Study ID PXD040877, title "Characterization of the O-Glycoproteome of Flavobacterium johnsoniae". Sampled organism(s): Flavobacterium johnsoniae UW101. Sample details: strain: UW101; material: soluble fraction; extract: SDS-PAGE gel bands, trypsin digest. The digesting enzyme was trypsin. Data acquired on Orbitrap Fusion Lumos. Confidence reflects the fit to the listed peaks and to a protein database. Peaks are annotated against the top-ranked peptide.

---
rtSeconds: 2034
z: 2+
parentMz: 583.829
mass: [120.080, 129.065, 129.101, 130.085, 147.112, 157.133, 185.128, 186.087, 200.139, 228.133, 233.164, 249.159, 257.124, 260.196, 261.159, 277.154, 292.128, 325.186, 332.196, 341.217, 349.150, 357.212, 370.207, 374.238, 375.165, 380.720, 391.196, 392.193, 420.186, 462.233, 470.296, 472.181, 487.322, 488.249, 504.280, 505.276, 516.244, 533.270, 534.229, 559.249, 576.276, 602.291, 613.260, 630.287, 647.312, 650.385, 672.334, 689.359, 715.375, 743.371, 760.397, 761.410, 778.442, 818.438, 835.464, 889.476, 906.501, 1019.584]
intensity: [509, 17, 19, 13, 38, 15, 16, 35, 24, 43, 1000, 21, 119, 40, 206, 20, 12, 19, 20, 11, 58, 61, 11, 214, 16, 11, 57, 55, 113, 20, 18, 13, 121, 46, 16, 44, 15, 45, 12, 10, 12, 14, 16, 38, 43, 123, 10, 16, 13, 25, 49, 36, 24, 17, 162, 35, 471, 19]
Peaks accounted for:
ion	m/z
y1 +K	147.112
y2 +L	260.196
y3 +N	374.238
y4 +I	487.322
y5 +Y	650.385
y6 +Q	778.442
y7 +G	835.464
y8 +A	906.501
y9 +I	1019.584
b2 +FI	261.159
b3 +A	332.196
y1-H2O	129.101
y1-NH3	130.085
y3-NH3	357.212
y4-NH3	470.296
y6-NH3	761.410
y7-NH3	818.438
y8-NH3	889.476
a2	233.164
int(AG)	129.065
int(IA-CO)	157.133
int(IA)	185.128
int(GQ)	186.087
int(IN-CO)	200.139
int(IN)	228.133
int(YI-CO)	249.159
int(AGQ)	257.124
int(YI)	277.154
int(QY)	292.128
int(INL)	341.217
int(GQY)	349.150
int(IAGQ)	370.207
int(YIN)	391.196
int(AGQY)	420.186
int(GQYI)	462.233
int(YINL)	504.280
imm(F)	120.080
Peptide: FIAGQYINLK [0.99]
Elemental formula: C56H87N13O14
Calculated mass: 1165.6495 Da
Explained intensity: 88%
Bond coverage: 9 of 9
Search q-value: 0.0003
Protein: Ferredoxin (Fjoh_1048, A5FL38)
Protein positions: 36-45
Precursor neutral mass: 1165.643 Da